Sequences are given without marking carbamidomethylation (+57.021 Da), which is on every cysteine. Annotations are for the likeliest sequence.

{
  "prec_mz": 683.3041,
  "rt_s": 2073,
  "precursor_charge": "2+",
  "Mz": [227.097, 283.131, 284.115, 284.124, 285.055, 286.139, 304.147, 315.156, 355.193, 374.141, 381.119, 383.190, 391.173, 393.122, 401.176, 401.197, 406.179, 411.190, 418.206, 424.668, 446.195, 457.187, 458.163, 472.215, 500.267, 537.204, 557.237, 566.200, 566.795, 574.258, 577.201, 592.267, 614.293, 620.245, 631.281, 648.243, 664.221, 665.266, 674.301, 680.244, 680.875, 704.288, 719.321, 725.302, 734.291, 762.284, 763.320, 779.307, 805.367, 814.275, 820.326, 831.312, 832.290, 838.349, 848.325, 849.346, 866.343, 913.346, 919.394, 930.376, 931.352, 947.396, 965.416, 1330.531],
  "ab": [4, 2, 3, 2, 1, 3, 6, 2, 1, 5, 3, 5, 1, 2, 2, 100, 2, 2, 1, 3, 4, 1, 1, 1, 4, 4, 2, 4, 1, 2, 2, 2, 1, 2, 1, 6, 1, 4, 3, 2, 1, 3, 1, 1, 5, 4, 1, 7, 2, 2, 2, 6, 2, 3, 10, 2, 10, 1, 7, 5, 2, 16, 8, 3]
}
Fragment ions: 304.15 is y3+, 401.20 is y4+, 500.27 is y5+, 374.14 is b3+, 537.20 is b4+, 665.27 is b6+, 779.31 is b7+, 866.34 is b8+, 965.42 is b9+, 286.14 is y3-H2O+, 383.19 is y4-H2O+, 577.20 is b5-NH3+, 648.24 is b6-NH3+, 762.28 is b7-NH3+, 848.33 is b8-H2O+, 947.40 is b9-H2O+, 838.35 is a8+, 674.30 is p-H2O++, 284.12 is int PEG, 381.12 is int CYG
Rank 1: VNCYGANSVPEGV
Conf.: 99%
Mods: only the fixed ones
Calculated mass: 1364.6031 Da
Bonds covered: 7 of 12
Measured neutral mass: 1364.594 Da
Residues the ladder does not order: V1-C3, G5-A6, E11-V13

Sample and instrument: Enzyme used for proteolysis: trypsin.